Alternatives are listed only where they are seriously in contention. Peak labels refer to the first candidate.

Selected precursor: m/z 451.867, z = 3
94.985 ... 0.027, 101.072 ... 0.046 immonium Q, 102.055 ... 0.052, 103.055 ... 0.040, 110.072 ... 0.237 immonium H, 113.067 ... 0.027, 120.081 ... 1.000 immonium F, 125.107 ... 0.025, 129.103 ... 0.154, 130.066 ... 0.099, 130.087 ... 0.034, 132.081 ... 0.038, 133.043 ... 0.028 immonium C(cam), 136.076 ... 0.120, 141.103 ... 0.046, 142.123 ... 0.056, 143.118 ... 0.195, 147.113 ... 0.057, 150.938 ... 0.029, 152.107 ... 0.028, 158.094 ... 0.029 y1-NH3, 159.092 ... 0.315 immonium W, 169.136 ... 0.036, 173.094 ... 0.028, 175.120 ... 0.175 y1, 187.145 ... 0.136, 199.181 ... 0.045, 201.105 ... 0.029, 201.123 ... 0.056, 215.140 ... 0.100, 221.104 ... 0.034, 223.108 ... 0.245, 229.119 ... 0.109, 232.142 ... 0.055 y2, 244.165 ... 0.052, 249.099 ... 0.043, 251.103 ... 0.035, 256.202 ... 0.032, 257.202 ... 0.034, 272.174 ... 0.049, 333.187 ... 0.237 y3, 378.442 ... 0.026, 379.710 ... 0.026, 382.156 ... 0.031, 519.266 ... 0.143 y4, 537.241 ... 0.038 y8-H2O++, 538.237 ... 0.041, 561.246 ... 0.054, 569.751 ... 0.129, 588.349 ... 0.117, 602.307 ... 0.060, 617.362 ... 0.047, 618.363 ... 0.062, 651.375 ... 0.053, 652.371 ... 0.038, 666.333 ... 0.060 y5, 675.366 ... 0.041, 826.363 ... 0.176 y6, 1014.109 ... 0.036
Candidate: FDQHC[Carbamidomethyl]FWTGR
Assignment confidence: 0.99
Modified residues: carbamidomethylation on C5
Chemical formula: C61H80N18O16S
Theoretical neutral mass: 1352.5720 Da
Matched intensity: 47%
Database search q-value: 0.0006
Source protein: Palmitoyltransferase ZDHHC13 (Zdhhc13, Q9CWU2)
Residues: 452-461
Taxon: Mus musculus
Residues the ladder does not order: F1-H4

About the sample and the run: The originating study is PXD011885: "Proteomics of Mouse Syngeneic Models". Sample source (organism): Mus musculus. Ten commonly used mouse syngeneic tumor models were characterised by proteomics, alongside genomics and transcriptomics, to compare them with human tumors for immuno-oncology model selection. Cells grown in vitro and tumors grown in immunocompetent strain-matched mice were split into membrane-enriched and soluble fractions. These runs are membrane fractions, one per model. Recorded for this sample: strain: F9; tumor type: teratocarcinoma; extract: membrane-enriched fraction. Enzymatic digestion was performed using trypsin. Fragmentation was carried out by HCD, with Q Exactive as the instrument.